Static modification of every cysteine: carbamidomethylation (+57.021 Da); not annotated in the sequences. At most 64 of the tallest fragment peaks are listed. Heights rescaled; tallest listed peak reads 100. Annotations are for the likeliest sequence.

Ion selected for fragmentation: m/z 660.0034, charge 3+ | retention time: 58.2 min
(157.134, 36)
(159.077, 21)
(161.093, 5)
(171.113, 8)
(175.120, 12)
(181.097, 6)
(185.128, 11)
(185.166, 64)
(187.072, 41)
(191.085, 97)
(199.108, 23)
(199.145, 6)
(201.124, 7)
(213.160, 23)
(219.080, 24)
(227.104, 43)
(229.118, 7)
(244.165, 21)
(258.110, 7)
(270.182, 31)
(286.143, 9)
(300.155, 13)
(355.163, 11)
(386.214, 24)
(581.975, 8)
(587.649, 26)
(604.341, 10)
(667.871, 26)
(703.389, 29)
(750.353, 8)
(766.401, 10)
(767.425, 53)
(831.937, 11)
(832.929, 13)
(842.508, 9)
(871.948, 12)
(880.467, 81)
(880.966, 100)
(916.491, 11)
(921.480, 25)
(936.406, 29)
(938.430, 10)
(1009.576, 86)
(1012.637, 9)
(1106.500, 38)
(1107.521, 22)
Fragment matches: y1 175.12, y3 386.21, y12++ 667.87, y13++ 703.39, y14++ 767.43, y15++ 831.94, y16++ 880.47, b2 219.08, y16-NH3++ 871.95, a2 191.09, internal PEQ 355.16, y16++ isotope 880.97
Top hit: M(ox)APEQAEAIISAAHRPNR
Estimated probability: 0.90
Lower-ranked matches: none
Error: +1.7 ppm; Matched intensity: 41%; Backbone bonds with an ion: 7 of 17; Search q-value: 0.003

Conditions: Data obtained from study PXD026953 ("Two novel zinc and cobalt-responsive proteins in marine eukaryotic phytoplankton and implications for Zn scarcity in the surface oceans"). Experimental condition: organism: Thalassiosira pseudonana; strain: CCMP1335; material: whole cells; treatment: cobalt added (no zinc); time: log phase; medium: EDTA-buffered trace metal seawater medium. The enzyme used for digestion was trypsin. These spectra were measured on Q Exactive.